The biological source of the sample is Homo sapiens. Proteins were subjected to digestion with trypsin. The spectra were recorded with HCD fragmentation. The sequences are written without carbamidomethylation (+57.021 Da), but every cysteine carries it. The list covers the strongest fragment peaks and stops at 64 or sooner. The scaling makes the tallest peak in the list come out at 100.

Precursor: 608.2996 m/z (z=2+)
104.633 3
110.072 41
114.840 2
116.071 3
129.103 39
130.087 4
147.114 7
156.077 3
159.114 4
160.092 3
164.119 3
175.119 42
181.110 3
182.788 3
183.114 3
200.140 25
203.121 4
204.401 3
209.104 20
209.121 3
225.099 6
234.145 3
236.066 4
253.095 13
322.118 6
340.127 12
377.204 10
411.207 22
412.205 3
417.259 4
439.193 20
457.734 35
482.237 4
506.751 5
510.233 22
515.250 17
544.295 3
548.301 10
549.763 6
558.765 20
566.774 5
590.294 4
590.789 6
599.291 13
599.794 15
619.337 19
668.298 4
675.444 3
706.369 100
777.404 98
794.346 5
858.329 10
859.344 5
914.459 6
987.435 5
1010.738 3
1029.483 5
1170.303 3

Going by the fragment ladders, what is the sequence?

The precursor ion at m/z 608.2996 carries charge 2+, so its neutral mass is 1214.585 Da.

Beginning at water plus a proton (19.018), read the y ions from the C-terminus:
y1 175.119: +156.101 = R
y3 417.259: +242.140 = a gap that fits E + L/I, or K + N (order open)
y4 548.301: +131.042 = M
y5 619.337: +71.036 = A
y6 706.369: +87.032 = S
y7 777.404: +71.035 = A
y8 914.459: +137.055 = H
y9 1029.483: +115.024 = D
Whole peptide (MH+) minus the last y ion: 186.11 = a gap that fits S + V (order open)

b ions: N-terminus first, starting mass one proton (1.007):
b(n) 439.193: +438.186 = a gap that this step does not resolve
b(n) 510.233: +71.040 = A
b(n) 668.298: +158.065 = a gap that fits A + S, or G + T (order open)

Result: [186.11]DHASAM[242.140]R, incomplete where a mass is shown.

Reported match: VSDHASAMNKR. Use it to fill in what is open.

186.11 Da is VS, whose residues add up to 186.100.
242.140 Da is NK, whose residues add up to 242.138.
Peptide mass: 1214.583 Da (calculated).

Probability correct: 0.99
Annotation:
* 175.119 = y1
* 417.259 = y3
* 548.301 = y4
* 619.337 = y5
* 706.369 = y6
* 777.404 = y7
* 914.459 = y8
* 457.734 = y8++
* 1029.483 = y9
* 515.250 = y9++
* 558.765 = y10++
* 439.193 = b4
* 510.233 = b5
* 668.298 = b7
* 549.763 = y10-H2O++
* 159.114 = a2
* 482.237 = a5
* 599.291 = precursor-H2O++
* 599.794 = precursor-NH3++
* 181.110 = internal-HA-CO
* 209.104 = internal-HA
* 225.099 = internal-DH-CO
* 253.095 = internal-DH
* 322.118 = internal-SDH-H2O
* 340.127 = internal-SDH
* 110.072 = immonium H